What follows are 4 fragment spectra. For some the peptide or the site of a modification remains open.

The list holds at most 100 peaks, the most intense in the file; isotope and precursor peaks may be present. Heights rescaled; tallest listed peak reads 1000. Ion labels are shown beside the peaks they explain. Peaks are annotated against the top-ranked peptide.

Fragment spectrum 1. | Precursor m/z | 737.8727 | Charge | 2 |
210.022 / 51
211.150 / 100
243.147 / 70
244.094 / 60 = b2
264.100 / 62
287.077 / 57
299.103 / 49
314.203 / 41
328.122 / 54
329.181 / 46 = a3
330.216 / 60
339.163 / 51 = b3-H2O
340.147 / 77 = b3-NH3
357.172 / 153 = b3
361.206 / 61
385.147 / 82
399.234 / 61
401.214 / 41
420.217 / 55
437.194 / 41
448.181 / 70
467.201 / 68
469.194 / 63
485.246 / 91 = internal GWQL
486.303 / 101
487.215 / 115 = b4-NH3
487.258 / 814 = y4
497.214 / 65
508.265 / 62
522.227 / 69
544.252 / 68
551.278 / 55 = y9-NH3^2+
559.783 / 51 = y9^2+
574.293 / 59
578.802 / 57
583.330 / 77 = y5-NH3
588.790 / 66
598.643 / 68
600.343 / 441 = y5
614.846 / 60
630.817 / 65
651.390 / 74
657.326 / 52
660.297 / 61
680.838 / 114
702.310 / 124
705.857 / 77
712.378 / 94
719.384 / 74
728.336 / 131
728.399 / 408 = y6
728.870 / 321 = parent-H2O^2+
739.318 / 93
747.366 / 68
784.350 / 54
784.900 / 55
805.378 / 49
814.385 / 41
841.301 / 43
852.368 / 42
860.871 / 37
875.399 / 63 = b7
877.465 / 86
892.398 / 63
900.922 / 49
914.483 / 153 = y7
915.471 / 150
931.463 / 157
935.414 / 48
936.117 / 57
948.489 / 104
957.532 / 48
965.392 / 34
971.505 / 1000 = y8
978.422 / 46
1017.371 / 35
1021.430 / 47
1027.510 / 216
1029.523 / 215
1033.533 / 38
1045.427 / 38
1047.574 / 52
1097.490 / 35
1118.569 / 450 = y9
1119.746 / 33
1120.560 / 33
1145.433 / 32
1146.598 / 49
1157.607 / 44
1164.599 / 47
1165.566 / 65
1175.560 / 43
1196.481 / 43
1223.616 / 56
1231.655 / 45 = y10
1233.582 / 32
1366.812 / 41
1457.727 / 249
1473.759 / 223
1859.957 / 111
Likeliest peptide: QDIFGWQLPNTR (confident, 99%)
Mods: none; Termini: one end was not made by the enzyme

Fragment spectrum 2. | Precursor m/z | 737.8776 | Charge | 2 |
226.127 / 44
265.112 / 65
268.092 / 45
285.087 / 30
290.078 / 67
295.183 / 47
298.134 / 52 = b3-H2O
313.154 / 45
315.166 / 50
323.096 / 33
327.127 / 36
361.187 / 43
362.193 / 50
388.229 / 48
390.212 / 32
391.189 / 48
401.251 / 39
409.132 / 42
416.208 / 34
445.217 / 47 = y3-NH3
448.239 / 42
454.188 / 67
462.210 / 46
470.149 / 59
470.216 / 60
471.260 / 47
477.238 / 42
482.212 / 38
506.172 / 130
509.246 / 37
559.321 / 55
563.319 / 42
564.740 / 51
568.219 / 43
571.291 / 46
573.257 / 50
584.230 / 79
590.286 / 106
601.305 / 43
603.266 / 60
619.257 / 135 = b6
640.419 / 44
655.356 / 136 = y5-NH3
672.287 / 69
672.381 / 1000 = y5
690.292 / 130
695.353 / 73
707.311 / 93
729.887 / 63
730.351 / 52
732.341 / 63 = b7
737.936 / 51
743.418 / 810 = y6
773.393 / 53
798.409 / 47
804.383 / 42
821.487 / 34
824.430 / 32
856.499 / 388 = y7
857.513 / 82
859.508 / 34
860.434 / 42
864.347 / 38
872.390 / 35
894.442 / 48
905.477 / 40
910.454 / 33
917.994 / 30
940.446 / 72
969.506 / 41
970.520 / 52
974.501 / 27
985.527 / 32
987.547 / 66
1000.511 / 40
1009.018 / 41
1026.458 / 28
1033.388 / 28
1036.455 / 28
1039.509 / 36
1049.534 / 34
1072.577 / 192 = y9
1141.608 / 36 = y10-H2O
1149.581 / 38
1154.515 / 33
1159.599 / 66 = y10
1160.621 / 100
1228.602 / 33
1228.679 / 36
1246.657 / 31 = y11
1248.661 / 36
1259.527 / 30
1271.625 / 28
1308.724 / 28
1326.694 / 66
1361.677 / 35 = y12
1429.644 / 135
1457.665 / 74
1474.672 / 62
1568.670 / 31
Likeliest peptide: LN[+0.9840]SSSELAPITWR (confident, 98%)
Mods: deamidation on N2

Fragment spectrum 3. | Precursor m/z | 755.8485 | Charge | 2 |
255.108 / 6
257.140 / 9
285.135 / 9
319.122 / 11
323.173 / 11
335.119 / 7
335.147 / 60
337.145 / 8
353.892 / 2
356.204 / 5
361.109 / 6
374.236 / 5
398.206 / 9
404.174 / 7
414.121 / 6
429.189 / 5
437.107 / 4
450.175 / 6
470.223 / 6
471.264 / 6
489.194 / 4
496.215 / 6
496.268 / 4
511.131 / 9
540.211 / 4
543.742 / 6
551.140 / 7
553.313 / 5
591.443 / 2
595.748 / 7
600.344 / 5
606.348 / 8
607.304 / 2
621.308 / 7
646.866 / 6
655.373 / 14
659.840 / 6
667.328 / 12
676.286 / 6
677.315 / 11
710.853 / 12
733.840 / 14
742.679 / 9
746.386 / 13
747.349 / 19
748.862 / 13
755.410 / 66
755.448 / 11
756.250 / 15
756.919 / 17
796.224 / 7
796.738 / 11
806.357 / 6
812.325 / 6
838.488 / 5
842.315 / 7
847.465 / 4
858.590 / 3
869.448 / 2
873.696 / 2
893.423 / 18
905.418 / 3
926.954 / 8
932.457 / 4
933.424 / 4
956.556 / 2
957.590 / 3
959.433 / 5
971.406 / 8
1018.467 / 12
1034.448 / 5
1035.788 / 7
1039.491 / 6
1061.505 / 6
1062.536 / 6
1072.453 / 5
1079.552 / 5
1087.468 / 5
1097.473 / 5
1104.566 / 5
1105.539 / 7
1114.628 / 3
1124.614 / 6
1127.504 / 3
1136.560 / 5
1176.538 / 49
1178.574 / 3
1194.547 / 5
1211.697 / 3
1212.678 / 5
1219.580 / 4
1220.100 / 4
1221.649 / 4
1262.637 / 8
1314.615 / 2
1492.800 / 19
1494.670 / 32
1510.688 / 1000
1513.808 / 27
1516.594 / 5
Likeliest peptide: unassigned

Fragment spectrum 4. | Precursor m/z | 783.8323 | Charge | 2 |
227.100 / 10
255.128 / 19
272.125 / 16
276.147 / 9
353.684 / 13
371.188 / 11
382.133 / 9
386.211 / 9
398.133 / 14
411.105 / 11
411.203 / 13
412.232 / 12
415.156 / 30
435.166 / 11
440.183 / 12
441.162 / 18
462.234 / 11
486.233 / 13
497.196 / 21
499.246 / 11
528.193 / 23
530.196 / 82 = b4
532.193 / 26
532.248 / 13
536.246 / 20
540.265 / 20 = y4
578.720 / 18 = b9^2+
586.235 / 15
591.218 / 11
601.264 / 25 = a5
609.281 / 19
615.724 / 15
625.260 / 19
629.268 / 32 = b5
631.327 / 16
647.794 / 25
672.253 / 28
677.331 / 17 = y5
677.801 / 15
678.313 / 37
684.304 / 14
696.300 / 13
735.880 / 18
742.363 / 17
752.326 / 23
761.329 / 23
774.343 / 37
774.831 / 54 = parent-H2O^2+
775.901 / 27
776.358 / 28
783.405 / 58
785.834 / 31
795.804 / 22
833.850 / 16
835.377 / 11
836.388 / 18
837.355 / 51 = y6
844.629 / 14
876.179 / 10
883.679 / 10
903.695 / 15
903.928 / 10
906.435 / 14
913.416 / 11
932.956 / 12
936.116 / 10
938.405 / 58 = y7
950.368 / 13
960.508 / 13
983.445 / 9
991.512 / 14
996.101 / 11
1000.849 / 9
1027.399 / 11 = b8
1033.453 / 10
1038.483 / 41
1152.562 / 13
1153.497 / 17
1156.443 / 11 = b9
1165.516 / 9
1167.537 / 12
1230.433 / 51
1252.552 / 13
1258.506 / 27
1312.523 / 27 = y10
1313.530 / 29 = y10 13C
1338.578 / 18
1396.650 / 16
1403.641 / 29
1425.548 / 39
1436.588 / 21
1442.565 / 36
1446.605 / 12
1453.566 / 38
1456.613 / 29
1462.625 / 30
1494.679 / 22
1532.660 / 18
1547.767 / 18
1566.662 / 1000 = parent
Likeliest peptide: [+26.0157]-IDC[+57.0215]DVTC[+57.0215]HETYK (unlikely, 35%)

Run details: The sample analysed here came from Mus musculus. The proteins were cleaved with trypsin. Acquisition instrument: timsTOF Pro. Multiply charged fragments may be listed at their singly charged m/z, since the data were charge-deconvoluted.